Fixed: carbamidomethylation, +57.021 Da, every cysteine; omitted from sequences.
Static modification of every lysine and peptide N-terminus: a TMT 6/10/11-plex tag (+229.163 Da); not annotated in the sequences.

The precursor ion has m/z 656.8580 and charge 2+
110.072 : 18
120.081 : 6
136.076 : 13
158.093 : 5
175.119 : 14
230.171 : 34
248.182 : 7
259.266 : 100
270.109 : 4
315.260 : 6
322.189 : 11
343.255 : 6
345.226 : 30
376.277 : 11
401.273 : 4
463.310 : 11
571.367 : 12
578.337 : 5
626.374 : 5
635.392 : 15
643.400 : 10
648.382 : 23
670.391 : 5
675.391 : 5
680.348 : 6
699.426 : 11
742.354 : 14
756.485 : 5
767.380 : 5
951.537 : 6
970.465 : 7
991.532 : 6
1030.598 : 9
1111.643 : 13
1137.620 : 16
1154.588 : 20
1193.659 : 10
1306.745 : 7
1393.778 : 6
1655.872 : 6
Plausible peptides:
1. IIDQYEFR | 0.99
Modified residues: only the fixed ones; Theoretical neutral mass: 1311.7026 Da; Precursor error: -0.9 ppm; Share of listed intensity explained: 29%; Precursor neutral mass: 1311.701 Da
Peak labels: y1 = 175.119 | y2 = 322.189 | y5 = 742.354 | y7 = 970.465 | b1 = 343.255 | b3 = 571.367 | b4 = 699.426 | b6 = 991.532 | y1-NH3 = 158.093 | a1 = 315.260 | F immonium = 120.081 | Y immonium = 136.076 | whole tag = 230.171

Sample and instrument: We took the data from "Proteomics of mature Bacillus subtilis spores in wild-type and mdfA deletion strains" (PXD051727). Sample species: Bacillus subtilis PY79. Experimental condition: strain: PY79; material: mature spores; extract: high pH reversed-phase peptide fraction; fraction: 3. The protein sample was treated with trypsin for digestion. Run on Orbitrap Fusion.